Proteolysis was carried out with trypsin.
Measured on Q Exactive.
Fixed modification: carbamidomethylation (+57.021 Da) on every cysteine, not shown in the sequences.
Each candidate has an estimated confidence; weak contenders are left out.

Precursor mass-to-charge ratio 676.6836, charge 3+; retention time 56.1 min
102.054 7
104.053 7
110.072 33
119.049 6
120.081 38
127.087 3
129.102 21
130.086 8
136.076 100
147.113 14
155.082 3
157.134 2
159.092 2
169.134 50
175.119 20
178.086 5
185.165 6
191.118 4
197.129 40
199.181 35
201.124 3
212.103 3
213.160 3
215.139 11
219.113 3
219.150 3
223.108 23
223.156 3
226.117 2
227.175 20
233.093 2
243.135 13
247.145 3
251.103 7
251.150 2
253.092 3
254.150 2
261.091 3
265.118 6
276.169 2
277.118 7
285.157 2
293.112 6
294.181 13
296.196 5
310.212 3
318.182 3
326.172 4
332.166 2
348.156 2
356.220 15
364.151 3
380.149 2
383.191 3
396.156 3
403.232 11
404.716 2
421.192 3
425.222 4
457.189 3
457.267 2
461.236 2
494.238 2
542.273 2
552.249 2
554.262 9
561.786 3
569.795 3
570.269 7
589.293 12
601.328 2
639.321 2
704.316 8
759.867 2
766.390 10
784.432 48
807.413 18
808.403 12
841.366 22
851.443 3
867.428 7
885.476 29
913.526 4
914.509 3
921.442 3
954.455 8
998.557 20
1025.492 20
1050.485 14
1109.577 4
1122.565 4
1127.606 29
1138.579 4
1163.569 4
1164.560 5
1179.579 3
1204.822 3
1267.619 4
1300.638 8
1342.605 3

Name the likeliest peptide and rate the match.
VPVITSMHIENPGVEMFK - 0.99

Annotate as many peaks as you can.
[(147.113, "y1"), (294.181, "y2"), (425.222, "y3"), (554.262, "y4"), (807.413, "y7"), (921.442, "y8"), (461.236, "y8^2"), (1050.485, "y9"), (1163.569, "y10"), (1300.638, "y11"), (759.867, "y13^2"), (197.129, "b2"), (296.196, "b3"), (129.102, "y1-H2O"), (130.086, "y1-NH3"), (276.169, "y2-H2O"), (169.134, "a2"), (254.150, "internal-PGV"), (310.212, "internal-PVI"), (383.191, "internal-PGVE"), (457.189, "internal-TSMH"), (494.238, "internal-HIEN"), (102.054, "imm E"), (104.053, "imm M"), (110.072, "imm H"), (120.081, "imm F")]
Probably co-isolated: IIEITPNGIIDR (2+), giving y1 175.119, b2 227.175, b3 356.220, y3 403.232, y7 784.432, y8 885.476, y9 998.557, y10 1127.606